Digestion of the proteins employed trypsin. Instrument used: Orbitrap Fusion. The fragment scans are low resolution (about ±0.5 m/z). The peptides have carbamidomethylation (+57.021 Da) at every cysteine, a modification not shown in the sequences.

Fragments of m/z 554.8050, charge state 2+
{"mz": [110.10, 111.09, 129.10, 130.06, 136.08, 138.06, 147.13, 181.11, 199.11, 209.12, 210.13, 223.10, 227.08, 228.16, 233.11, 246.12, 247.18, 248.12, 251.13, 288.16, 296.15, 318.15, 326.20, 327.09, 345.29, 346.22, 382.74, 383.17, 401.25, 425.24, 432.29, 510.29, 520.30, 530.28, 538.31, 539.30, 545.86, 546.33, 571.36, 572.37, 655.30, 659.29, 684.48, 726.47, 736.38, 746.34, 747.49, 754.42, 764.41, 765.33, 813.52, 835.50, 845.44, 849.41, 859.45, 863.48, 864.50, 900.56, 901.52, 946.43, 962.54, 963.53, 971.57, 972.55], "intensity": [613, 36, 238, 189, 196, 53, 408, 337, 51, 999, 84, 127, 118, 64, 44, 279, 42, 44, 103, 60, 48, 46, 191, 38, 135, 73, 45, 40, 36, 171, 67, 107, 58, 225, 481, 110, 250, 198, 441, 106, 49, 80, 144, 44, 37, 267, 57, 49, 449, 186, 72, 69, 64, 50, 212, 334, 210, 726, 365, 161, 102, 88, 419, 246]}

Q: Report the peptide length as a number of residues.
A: Number of residues: 10.

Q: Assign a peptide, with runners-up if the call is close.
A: HASEIPEVVK
Confidence in the match: 99%

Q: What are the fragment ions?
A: {"147.13": "y1", "246.12": "y2", "345.29": "y3", "571.36": "y5", "684.48": "y6", "813.52": "y7", "900.56": "y8", "971.57": "y9", "209.12": "b2", "296.15": "b3", "425.24": "b4", "538.31": "b5", "764.41": "b7", "382.74": "b7 2+", "863.48": "b8", "432.29": "b8 2+", "962.54": "b9", "129.10": "y1-H2O", "520.30": "b5-H2O", "746.34": "b7-H2O", "845.44": "b8-H2O", "181.11": "a2", "510.29": "a5", "736.38": "a7", "835.50": "a8", "545.86": "p-H2O 2+", "539.30": "b5 isotope", "572.37": "y5 isotope", "747.49": "b7-H2O isotope", "765.33": "b7 isotope", "864.50": "b8 isotope", "901.52": "y8 isotope", "972.55": "y9 isotope"}

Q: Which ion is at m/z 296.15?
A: The signal at m/z 296.15 corresponds to b3, namely the first 3 residues (HAS), charge 1+.